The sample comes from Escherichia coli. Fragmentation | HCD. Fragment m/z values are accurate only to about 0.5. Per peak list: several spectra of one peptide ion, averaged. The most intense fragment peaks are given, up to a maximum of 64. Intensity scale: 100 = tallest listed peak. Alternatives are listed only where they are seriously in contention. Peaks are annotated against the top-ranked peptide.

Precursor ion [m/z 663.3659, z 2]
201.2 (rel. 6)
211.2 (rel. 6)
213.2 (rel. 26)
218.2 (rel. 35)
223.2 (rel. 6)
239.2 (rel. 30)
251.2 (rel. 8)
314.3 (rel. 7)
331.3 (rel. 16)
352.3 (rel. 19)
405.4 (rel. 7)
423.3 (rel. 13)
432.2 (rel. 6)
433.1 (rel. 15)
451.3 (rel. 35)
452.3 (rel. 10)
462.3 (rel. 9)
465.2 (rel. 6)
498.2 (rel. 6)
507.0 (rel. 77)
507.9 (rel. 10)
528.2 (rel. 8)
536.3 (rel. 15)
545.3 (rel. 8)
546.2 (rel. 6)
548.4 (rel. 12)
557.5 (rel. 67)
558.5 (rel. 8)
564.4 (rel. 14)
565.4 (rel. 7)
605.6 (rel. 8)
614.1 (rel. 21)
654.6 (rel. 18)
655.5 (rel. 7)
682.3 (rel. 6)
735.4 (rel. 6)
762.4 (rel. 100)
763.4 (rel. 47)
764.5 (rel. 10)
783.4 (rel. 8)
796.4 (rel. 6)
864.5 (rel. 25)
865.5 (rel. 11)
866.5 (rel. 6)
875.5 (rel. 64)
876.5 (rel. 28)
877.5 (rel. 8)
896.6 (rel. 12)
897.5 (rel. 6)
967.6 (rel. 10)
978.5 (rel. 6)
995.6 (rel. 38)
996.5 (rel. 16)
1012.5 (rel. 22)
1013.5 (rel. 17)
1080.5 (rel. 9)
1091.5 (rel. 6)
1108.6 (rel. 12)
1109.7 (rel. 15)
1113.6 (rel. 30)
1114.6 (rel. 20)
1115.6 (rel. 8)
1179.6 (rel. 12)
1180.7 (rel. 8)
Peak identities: 201.2 y2-NH3, 213.2 b2, 218.2 y2, 331.3 y3, 423.3 a4, 451.3 b4, 452.3 b4 iso1, 462.3 y4, 507.0 y9++, 536.3 a5, 548.4 y10-H2O++, 557.5 y10++, 564.4 b5, 565.4 b5 iso1, 614.1 y11++, 654.6 parent-H2O++, 735.4 b7, 762.4 y7, 763.4 y7 iso1, 864.5 b8, 865.5 b8 iso1, 875.5 y8, 876.5 y8 iso1, 967.6 a9, 978.5 b9-NH3, 995.6 b9, 996.5 b9 iso1, 1012.5 y9, 1013.5 y9 iso1, 1091.5 b10-NH3, 1108.6 b10, 1113.6 y10, 1114.6 y10 iso1, 1179.6 b11, 1180.7 b11 iso1
Sequence: VLTHIGNEMLAK (0.99)
PTMs: none
Chemical formula: C58H100N16O17S
Monoisotopic mass: 1324.7173 Da
Explained intensity: 77%
Bond coverage: 10 of 11
Source protein: PTS system galactitol-specific EIIA component (gatA, P69828)
Protein positions: 18-29
Protein's organism: Escherichia coli